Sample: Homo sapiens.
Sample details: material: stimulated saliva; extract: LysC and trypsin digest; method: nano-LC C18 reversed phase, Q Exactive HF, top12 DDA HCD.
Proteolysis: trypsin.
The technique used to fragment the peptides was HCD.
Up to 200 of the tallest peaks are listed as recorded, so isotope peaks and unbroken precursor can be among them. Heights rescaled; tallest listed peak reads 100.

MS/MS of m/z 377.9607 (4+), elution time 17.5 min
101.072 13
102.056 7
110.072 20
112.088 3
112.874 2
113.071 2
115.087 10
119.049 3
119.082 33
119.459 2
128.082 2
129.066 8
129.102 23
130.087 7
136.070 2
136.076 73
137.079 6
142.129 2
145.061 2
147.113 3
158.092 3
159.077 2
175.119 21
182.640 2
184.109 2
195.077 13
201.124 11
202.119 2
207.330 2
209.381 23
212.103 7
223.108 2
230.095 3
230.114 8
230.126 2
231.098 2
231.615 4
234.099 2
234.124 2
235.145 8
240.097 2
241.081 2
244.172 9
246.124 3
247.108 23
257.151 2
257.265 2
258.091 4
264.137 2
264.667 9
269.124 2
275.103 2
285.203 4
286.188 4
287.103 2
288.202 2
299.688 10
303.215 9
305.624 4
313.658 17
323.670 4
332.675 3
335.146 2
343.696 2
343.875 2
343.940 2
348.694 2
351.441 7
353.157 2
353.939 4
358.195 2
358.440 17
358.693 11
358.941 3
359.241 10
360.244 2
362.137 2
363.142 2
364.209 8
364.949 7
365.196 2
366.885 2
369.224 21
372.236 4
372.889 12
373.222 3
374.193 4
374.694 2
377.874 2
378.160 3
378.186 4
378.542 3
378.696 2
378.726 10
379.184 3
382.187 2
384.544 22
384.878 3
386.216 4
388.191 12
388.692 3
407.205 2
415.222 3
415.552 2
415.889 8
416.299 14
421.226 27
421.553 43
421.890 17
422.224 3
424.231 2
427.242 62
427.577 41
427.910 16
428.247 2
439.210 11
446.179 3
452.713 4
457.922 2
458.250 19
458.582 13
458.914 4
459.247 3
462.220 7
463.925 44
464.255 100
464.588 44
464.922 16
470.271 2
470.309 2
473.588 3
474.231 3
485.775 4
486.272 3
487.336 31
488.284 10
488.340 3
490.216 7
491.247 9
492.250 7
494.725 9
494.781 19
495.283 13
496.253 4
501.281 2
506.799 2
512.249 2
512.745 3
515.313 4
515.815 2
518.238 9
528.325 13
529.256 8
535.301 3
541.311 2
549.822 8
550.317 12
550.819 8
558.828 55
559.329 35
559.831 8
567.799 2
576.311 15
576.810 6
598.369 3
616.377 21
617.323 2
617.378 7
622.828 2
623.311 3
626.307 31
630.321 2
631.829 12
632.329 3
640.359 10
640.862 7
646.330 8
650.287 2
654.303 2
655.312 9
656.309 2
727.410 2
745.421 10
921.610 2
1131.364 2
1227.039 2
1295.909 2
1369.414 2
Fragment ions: 147.113 (y1 +K); 303.215 (y2 +R); 416.299 (y3 +I); 487.336 (y4 +A); 244.172 (y4²⁺); 616.377 (y5 +E); 745.421 (y6 +E); 515.313 (y8²⁺ +RK); 343.875 (y8³⁺); 558.828 (y9²⁺ +S); 372.889 (y9³⁺); 640.359 (y10²⁺ +Y); 427.242 (y10³⁺); 230.114 (b2 +TQ); 129.102 (y1-H2O); 130.087 (y1-NH3); 285.203 (y2-H2O); 286.188 (y2-NH3); 470.309 (y4-NH3); 598.369 (y5-H2O); 299.688 (y5-H2O²⁺); 727.410 (y6-H2O); 364.209 (y6-H2O²⁺); 506.799 (y8-NH3²⁺); 549.822 (y9-H2O²⁺); 550.317 (y9-NH3²⁺); 212.103 (b2-H2O); 374.193 (b6-NH3²⁺); 202.119 (a2); 372.236 (SRK internal); 407.205 (YSR internal); 470.271 (EAIR internal); 501.281 (SRKE internal); 535.301 (YSRK internal); 101.072 (immonium Q); 102.056 (immonium E); 112.088 (immonium R-NH3); 136.076 (immonium Y); 137.079 (immonium Y isotope); 373.222 (y9³⁺ isotope); 374.694 (b6-NH3²⁺ isotope); 427.577 (y10³⁺ isotope); 427.910 (y10³⁺ 2nd isotope); 428.247 (y10³⁺ 3rd isotope); 488.340 (y4 isotope); 515.815 (y8²⁺ isotope); 550.819 (y9-NH3²⁺ isotope); 559.329 (y9²⁺ isotope); 559.831 (y9²⁺ 2nd isotope); 617.378 (y5 isotope); 640.862 (y10²⁺ isotope)
Possible peptides:
1) TQYSRKEEAIRK (0.99)
Chemical formula: C64H109N21O21; Calculated mass: 1507.8107 Da; Error: +2.0 ppm; Intensity explained: 36%; Protein: Desmoplakin (DSP, P15924); Residues: 1869-1880; Taxon: Homo sapiens; Precursor neutral mass: 1507.814 Da